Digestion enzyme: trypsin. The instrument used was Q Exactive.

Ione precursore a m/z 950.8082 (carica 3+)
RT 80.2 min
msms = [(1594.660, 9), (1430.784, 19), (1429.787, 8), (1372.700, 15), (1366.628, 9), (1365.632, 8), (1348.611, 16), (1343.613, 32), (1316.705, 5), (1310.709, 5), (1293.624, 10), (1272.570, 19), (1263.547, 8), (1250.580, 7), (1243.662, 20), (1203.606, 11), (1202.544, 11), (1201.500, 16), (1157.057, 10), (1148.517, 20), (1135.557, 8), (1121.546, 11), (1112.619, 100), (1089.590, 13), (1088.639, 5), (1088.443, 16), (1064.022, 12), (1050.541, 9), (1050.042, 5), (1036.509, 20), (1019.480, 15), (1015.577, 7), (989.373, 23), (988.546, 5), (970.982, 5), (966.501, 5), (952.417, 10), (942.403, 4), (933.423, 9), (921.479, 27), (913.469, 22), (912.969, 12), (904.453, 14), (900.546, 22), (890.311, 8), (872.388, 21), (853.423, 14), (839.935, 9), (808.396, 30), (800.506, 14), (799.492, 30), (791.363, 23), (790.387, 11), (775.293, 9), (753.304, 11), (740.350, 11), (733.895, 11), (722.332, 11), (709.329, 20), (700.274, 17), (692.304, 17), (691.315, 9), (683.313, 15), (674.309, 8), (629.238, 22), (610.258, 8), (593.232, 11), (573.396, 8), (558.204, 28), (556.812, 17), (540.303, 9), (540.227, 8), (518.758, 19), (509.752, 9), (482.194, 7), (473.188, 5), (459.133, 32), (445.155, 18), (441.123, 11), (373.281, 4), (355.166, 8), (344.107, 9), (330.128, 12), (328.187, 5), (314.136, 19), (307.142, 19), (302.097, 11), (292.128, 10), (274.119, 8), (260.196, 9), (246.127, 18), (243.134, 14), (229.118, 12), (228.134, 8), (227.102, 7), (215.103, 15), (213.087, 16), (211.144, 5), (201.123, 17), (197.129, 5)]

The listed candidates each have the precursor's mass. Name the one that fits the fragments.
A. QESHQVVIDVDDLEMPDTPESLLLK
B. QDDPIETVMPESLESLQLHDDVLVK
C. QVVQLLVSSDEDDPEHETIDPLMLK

Answer: A
Count of matched b and y ions: 22 for A, 0 for B and 2 for C.

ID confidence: 99%
What each peak is:
y2 260.196
internal PDT 314.136
internal VID 328.187
internal DVD 330.128
b6^2+ 355.166
y3 373.281
internal DVDD 445.155
internal DDLE 473.188
b4 482.194
b9-H2O^2+ 509.752
b9^2+ 518.758
internal PDTPE 540.227
internal PESLL 540.303
y10^2+ 556.812
y5 573.396
b5-NH3 593.232
b5 610.258
b12-H2O^2+ 674.309
b12^2+ 683.313
b6-H2O 691.315
b6-NH3 692.304
b6 709.329
b7-H2O 790.387
b7-NH3 791.363
y7 799.492
b7 808.396
y8 900.546
b8-NH3 904.453
b8 921.479
y9 1015.577
b9-NH3 1019.480
b9 1036.509
y10 1112.619
b10 1135.557
y11 1243.662
b11 1250.580
b12-NH3 1348.611
b12 1365.632
b12 isotope 1366.628
y12 1372.700